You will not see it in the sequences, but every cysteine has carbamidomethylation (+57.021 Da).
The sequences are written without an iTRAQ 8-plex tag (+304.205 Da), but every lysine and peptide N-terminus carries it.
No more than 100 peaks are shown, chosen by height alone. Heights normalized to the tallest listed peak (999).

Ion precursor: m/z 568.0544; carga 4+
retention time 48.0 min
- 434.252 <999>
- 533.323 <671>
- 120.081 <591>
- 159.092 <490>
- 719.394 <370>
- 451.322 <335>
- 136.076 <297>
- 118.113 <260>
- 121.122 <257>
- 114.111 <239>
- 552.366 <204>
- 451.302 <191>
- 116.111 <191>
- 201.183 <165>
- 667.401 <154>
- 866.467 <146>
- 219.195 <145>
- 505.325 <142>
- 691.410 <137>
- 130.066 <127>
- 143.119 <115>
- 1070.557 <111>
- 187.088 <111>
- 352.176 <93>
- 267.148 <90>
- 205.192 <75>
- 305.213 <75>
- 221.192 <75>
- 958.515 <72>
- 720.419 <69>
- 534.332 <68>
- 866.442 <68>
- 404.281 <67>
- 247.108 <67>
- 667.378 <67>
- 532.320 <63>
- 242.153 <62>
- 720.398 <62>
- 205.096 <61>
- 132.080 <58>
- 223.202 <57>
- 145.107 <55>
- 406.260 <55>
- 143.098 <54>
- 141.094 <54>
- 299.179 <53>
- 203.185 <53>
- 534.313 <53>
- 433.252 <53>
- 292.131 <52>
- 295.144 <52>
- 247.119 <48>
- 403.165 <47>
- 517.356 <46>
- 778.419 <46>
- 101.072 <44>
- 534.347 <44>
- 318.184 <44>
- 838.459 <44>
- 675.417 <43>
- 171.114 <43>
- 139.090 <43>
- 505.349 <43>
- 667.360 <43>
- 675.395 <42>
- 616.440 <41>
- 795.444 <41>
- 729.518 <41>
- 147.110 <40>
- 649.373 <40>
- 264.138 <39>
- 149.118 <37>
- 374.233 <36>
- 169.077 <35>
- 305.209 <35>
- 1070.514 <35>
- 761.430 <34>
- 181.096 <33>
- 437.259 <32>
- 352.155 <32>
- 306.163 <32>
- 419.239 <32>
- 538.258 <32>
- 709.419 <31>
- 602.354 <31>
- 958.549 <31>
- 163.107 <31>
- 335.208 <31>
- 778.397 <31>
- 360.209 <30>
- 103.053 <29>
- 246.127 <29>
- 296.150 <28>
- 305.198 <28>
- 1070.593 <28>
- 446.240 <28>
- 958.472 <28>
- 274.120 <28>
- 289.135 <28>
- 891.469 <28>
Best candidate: EVWFFGLQYQDTK
Certainty: 99%
Mods: only the fixed ones
Formula: C94[13C]14H157N23[15N]2O28
Theoretical neutral mass: 2268.2040 Da
Intensity explained: 59%
Backbone bonds with an ion: 10 of 12
Neutral mass: 2268.188 Da
Residues the ladder does not order: F5-G6, L7-Q8
Assignments: 101.072 is immonium Q, 114.111 is reporter, 116.111 is reporter, 118.113 is reporter, 121.122 is reporter, 136.076 is immonium Y, 143.119 is internal GL-CO, 159.092 is immonium W, 171.114 is internal GL, 205.096 is internal FG, 267.148 is internal FF-CO, 292.131 is internal QY, 295.144 is internal FF, 305.213 is cleaved tag, 406.260 is a1, 434.252 is b1, 446.240 is internal FGLQ, 451.322 is y1, 505.325 is a2, 533.323 is b2, 534.347 is y2-H2O, 552.366 is y2, 649.373 is y3-H2O, 667.401 is y3, 691.410 is a3, 719.394 is b3, 720.398 is b3 M+1, 778.419 is y4-NH3, 795.444 is y4, 866.467 is b4, 958.515 is y5, 1070.557 is b6

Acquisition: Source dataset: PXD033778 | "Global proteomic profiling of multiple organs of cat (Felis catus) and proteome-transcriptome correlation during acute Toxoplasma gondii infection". Source organism: Felis catus. Recorded for this sample: time: 7 days post-infection. Enzyme used for proteolysis: trypsin. MS used: TripleTOF 5600.